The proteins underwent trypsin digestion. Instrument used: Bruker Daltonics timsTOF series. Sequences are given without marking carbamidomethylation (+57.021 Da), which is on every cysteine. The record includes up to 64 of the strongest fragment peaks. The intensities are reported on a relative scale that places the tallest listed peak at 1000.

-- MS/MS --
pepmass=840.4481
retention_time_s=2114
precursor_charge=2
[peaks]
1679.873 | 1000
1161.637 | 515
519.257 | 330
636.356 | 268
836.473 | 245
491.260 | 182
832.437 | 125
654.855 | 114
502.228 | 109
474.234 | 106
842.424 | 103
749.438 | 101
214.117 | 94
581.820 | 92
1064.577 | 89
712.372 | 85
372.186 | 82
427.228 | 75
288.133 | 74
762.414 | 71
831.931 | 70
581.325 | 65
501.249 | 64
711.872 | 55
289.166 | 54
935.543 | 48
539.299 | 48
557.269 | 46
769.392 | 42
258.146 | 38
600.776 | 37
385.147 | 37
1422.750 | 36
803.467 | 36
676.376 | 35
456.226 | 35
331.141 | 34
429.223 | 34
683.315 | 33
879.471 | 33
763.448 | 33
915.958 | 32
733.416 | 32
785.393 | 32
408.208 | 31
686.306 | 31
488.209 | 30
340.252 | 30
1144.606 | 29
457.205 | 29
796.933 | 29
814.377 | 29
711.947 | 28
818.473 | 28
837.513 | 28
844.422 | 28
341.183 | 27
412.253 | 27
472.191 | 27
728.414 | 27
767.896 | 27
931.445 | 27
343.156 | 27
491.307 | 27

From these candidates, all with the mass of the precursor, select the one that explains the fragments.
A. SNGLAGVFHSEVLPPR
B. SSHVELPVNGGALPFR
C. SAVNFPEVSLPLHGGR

Answer: C, SAVNFPEVSLPLHGGR. For the b and y ions, the match counts are 3 for A, 1 for B and 18 for C.

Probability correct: 99%
Labelled peaks:
289.166	y3
539.299	y5
636.356	y6
749.438	y7
836.473	y8
935.543	y9
1064.577	y10
1161.637	y11
581.325	y11(2+)
654.855	y12(2+)
1422.750	y13
711.872	y13(2+)
796.933	y15(2+)
258.146	b3
372.186	b4
519.257	b5
844.422	b8
931.445	b9
408.208	y4-H2O
818.473	y8-H2O
1144.606	y11-NH3
501.249	b5-H2O
502.228	b5-NH3
491.260	a5
831.931	precursor-NH3(2+)
214.117	int(VN)
712.372	y13(2+)+i
832.437	precursor-NH3(2+)+i